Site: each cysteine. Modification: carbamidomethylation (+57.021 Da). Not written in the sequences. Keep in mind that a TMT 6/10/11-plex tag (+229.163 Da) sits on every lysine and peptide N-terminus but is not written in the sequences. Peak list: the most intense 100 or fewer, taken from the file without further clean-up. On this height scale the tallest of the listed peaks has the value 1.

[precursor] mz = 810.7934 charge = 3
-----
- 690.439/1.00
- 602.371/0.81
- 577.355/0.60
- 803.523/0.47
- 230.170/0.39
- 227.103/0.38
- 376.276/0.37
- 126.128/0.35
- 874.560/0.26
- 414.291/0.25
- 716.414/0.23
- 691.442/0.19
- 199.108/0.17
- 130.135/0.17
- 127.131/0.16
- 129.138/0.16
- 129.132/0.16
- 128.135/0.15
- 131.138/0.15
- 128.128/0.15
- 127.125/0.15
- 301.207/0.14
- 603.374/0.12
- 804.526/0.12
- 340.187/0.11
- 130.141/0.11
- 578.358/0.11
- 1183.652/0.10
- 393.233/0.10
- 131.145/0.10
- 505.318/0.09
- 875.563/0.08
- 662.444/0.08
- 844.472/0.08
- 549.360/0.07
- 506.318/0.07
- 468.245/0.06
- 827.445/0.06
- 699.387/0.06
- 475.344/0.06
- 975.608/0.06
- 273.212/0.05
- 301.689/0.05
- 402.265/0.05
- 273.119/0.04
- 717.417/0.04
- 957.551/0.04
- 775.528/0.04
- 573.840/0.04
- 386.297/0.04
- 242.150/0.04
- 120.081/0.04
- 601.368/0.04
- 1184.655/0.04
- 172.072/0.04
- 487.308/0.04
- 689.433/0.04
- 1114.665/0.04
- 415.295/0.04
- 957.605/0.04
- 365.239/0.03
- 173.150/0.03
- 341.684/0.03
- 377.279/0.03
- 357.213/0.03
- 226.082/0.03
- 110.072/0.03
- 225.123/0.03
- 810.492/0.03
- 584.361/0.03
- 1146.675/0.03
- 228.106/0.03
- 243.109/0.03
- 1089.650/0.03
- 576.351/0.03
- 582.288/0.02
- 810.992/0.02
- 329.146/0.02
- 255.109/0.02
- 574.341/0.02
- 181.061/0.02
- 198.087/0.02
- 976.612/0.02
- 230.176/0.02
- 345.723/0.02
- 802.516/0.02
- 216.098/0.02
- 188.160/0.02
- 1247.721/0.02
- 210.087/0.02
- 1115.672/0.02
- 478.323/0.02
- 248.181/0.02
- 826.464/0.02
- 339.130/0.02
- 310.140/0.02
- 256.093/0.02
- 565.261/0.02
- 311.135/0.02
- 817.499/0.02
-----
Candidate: ALYLIATNGTPELQNPEK
Confidence in the match: confident, 99%
Alternatives: none
Chemical formula: C104[13C]8H182N24[15N]2O33 | Mass error: +0.5 ppm | Bonds covered: 16 of 17
Identified fragments: y1 +K (376.276), y2 +E (505.318), y3 +P (602.371), y3²⁺ (301.689), y4 +N (716.414), y5 +Q (844.472), y6 +L (957.551), y8 +PE (1183.652), b1 +A (301.207), b2 +L (414.291), b3 +Y (577.355), b4 +L (690.439), b5 +I (803.523), b6 +A (874.560), b7 +T (975.608), b8 +N (1089.650), b9 +G (1146.675), b10 +T (1247.721), y2-H2O (487.308), y3-H2O (584.361), y4-NH3 (699.387), y5-H2O (826.464), y5-NH3 (827.445), b7-H2O (957.605), a1 (273.212), a2 (386.297), a3 (549.360), a4 (662.444), a5 (775.528), int(NG) (172.072), int(TN-H2O) (198.087), int(TP) (199.108), int(TN) (216.098), int(PE) (227.103), int(LQ) (242.150), int(QN) (243.109), int(TNG-H2O) (255.109), int(TNG) (273.119), int(PEL) (340.187), int(PELQ) (468.245), int(PELQN) (582.288), whole tag (230.170), reporter (126.128), reporter (127.125), reporter (127.131), reporter (128.128), reporter (128.135), reporter (129.132), reporter (129.138), reporter (130.135), reporter (130.141), reporter (131.138), reporter (131.145), int(PE)+i (228.106), y1+i (377.279), b2+i (415.295), b3+i (578.358), y3+i (603.374), b4+i (691.442), y4+i (717.417), b5+i (804.526), b6+i (875.563), b7+i (976.612), y8+i (1184.655)

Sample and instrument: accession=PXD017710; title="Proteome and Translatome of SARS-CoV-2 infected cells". The sample material stems from Homo sapiens. Sample details: run type: fraction series; material: cells; fraction: 6. Peptides were generated by digestion with trypsin. The instrument was Q Exactive HF, and the fragmentation method was HCD.